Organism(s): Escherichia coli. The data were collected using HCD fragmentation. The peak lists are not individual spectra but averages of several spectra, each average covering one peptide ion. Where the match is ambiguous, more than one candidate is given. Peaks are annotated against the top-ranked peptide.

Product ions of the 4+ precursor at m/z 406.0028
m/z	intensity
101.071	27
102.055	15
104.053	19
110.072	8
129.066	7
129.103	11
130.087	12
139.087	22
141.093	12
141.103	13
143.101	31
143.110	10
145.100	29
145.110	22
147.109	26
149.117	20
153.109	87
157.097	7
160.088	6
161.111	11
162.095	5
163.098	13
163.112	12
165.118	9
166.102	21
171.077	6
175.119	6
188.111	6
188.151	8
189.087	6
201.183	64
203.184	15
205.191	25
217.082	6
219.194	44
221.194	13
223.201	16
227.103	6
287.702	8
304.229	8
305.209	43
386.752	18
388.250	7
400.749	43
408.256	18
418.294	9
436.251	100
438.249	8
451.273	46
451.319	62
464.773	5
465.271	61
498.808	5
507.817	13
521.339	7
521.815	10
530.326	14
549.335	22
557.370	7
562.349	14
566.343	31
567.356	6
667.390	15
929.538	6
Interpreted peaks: 451.319 [y1 +K(itraq8)]; 418.294 [b1 +(itraq8)-L]; 287.702 [b2^2 +R]; 400.749 [b4^2 +PE]; 929.538 [b5 +E]; 465.271 [b5^2]; 521.815 [b6^2 +L]; 562.349 [y2-NH3]; 557.370 [b2-NH3]; 101.071 [imm. Q]; 102.055 [imm. E]; 305.209 [cleaved tag]
Proposed peptide: (itraq8)-LRPEELQK(itraq8)
Confidence: 0.99
Modifications: an iTRAQ 8-plex tag on the N-terminus and an iTRAQ 8-plex tag on K8
Explained intensity: 24%